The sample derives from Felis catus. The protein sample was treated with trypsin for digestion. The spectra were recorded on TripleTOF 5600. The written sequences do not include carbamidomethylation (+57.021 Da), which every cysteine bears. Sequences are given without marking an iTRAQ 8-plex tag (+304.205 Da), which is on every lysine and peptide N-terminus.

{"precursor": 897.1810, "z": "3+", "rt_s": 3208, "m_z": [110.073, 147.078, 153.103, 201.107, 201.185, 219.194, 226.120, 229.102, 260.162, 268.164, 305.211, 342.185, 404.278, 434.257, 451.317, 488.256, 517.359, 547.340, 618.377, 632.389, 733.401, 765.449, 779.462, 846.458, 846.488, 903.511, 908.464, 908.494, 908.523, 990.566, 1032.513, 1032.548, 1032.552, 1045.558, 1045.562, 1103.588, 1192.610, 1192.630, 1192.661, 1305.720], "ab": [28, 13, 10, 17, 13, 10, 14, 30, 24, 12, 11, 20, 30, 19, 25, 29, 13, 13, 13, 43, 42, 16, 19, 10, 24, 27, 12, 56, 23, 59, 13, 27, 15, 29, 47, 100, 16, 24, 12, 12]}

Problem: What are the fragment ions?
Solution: 305.211 is tag ion; 434.257 is b1+; 451.317 is y1+; 547.340 is b2+; 618.377 is b3+; 733.401 is b4+; 765.449 is y3+; 846.488 is b5+; 903.511 is b6+; 990.566 is y5+; 1032.552 is b7+; 1103.588 is b8+

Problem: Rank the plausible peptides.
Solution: EIADLGEALATVVIPQWQK (high)

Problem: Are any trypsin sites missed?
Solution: It has none.

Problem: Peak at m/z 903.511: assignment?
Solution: mz=903.511; ion=b6+; description=the first 6 residues (EIADLG), charge 1+